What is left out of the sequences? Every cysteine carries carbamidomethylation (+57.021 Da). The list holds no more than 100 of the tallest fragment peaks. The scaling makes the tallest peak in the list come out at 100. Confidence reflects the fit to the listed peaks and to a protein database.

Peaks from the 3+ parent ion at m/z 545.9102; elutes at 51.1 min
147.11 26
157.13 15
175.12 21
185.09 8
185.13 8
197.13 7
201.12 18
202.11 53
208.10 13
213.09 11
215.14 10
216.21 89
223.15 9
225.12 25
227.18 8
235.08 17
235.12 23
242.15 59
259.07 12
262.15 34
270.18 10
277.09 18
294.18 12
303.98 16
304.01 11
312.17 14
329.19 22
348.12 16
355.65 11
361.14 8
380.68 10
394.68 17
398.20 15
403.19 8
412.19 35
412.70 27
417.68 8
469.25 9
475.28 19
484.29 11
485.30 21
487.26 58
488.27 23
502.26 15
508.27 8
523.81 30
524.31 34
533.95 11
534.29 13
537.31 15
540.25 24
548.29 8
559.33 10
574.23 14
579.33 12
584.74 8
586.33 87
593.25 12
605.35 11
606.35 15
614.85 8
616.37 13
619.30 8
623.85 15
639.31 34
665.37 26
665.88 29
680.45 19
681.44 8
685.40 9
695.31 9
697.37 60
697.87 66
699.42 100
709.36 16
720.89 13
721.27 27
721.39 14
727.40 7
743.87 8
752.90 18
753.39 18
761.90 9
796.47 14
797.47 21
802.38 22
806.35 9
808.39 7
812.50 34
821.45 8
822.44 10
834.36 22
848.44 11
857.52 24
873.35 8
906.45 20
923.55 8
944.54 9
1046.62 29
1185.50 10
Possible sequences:
1. AHSDYM(ox)LYVYDSR (prob. 0.90)
Monoisotopic mass: 1634.7035 Da; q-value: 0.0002
Assigned peaks: y1 = 175.12, y2 = 262.15, b6^2+ = 361.14, b7^2+ = 417.68, y4 = 540.25, b5 = 574.23, y5 = 639.31, b6 = 721.27, y6 = 802.38, a7 = 806.35, b7 = 834.36

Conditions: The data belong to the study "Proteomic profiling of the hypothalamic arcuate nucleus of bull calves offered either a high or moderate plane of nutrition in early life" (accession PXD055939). Derived from Bos taurus. The sample: material: hypothalamic arcuate nucleus. The peptides result from digestion with trypsin. Note that the data were acquired on Q Exactive HF with HCD fragmentation.